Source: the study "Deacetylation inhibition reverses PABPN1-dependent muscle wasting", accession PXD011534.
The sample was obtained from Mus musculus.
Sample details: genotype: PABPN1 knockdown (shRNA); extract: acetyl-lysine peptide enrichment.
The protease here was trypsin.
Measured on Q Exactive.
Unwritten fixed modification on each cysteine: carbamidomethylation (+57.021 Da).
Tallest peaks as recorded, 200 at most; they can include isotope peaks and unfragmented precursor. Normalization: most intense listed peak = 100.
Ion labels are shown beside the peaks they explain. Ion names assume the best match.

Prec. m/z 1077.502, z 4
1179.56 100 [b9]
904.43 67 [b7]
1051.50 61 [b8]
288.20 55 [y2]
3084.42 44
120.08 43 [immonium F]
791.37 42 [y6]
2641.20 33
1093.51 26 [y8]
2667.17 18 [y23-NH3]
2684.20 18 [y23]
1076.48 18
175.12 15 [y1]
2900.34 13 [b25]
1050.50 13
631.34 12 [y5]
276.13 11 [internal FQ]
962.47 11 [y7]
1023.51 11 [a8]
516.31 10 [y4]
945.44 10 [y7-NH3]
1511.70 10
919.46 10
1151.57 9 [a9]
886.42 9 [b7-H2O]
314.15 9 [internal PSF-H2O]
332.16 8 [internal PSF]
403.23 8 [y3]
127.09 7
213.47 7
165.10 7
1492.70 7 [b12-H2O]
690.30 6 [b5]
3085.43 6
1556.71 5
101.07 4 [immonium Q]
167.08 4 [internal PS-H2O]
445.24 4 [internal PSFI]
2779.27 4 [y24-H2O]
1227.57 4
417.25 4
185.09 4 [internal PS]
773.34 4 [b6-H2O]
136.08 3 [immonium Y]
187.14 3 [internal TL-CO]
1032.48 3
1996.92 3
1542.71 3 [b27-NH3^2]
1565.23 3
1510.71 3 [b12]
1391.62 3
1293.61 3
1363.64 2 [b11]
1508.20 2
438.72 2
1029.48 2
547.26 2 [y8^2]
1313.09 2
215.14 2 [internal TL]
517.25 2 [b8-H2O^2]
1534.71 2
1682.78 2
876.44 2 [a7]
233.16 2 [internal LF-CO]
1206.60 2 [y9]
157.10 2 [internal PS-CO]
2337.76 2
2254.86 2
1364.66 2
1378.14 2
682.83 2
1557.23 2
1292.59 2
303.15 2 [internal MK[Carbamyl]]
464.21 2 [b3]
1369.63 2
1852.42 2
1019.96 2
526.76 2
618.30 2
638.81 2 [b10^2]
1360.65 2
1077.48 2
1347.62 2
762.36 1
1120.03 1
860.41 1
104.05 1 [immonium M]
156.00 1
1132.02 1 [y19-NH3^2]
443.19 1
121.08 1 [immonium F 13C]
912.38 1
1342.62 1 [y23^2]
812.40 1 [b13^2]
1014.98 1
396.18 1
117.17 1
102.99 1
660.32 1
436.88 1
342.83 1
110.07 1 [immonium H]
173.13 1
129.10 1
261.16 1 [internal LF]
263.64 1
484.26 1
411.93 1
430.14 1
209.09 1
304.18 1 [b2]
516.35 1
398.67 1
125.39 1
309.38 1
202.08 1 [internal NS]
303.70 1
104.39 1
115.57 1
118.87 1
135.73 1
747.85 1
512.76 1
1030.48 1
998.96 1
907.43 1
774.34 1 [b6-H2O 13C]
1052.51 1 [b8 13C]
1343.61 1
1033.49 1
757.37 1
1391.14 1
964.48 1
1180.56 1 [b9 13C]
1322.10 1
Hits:
1) FRCPETLFQPSFIGMESAGIHETTYNSIMK[Carbamyl]CDIDIR (very likely)
Modified residues: carbamylation on K30
Formula: C187H288N50O59S4
Calculated mass: 4305.9956 Da
Intensity explained: 72%
Order taken from the database: F1-R2, P4-E5, T6-L7, G14-Y25, N26-S27